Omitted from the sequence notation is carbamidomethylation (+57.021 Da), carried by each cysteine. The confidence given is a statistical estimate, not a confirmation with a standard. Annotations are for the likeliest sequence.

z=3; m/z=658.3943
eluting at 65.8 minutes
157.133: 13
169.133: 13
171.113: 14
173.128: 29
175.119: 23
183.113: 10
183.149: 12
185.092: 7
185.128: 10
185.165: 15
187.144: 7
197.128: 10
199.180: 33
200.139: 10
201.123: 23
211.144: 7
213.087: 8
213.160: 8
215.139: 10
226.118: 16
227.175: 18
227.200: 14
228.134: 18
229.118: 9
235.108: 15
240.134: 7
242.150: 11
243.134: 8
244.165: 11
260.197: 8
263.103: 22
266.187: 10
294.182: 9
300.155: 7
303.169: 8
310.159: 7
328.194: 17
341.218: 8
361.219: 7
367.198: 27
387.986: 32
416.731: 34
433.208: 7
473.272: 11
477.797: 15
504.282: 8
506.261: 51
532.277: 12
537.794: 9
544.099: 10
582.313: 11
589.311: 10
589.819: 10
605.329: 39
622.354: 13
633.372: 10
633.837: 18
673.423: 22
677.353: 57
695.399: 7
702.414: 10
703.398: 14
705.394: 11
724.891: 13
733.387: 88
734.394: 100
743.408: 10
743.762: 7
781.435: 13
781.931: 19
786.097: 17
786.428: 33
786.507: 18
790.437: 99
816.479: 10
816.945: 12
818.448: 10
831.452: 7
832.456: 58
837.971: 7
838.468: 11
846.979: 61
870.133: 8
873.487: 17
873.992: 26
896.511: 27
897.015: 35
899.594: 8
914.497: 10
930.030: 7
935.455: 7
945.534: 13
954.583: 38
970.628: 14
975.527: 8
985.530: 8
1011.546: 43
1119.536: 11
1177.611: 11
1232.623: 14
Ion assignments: y6 (673.423); y7 +L (786.507); y8 +I (899.594); y9 +A (970.628); b2 +FD (263.103); b9(2+) (537.794); b8-H2O (985.530); a2 (235.108)
Sequence: FDEKEKLLAILSLNIVK
Reliability: 0.90
PTMs: none; Molecular formula: C92H157N21O26; Calculated mass: 1972.1609 Da; Precursor mass error: +0.1 ppm; Cleavages seen: 5 of 16; Measured neutral mass: 1972.161 Da

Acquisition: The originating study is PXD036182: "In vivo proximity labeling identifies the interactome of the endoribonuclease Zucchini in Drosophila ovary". Sample species: Drosophila melanogaster. Sample details: material: ovary; genotype: transgenic Zucchini-TurboID; treatment: bait: Zucchini-TurboID; extract: streptavidin-enriched biotinylated peptides. The protein sample was treated with trypsin for digestion. These are HCD spectra acquired on Orbitrap Eclipse.